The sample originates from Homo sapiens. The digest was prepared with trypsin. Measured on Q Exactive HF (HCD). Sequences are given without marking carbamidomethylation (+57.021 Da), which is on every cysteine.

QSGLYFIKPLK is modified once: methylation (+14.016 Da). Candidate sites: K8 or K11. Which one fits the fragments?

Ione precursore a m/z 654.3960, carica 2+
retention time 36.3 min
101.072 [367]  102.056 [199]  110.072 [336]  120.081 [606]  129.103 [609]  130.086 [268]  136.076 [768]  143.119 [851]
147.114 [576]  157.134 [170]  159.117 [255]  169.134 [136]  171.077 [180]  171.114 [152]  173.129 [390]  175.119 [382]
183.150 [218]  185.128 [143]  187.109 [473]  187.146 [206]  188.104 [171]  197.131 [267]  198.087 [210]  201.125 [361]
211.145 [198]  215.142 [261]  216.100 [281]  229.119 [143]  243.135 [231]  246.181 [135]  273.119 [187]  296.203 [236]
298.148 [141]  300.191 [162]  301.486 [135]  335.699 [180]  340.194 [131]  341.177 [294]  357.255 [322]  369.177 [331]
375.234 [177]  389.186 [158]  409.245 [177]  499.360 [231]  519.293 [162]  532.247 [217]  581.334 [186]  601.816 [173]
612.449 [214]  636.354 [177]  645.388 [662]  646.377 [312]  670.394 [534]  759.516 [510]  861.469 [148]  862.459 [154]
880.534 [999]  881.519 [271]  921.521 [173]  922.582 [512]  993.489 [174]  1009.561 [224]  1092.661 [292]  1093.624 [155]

Localization to K8 is in line with y1 at 147.114, y3 at 357.255 and b10 2+ at 581.334; localization to K11 is not. The site turns out to be K8: QSGLYFIK[Methyl]PLK.

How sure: probable, 90%
Fragment annotation:
y1	147.114
y3	357.255
y4	499.360
y5	612.449
y6	759.516
y7	922.582
y9	1092.661
b2	216.100
b3	273.119
b10 2+	581.334
y1-H2O	129.103
y1-NH3	130.086
b2-H2O	198.087
b4-NH3	369.177
b5-NH3	532.247
a1	101.072
a2	188.104
precursor-H2O 2+	645.388
imm. F	120.081
imm. Y	136.076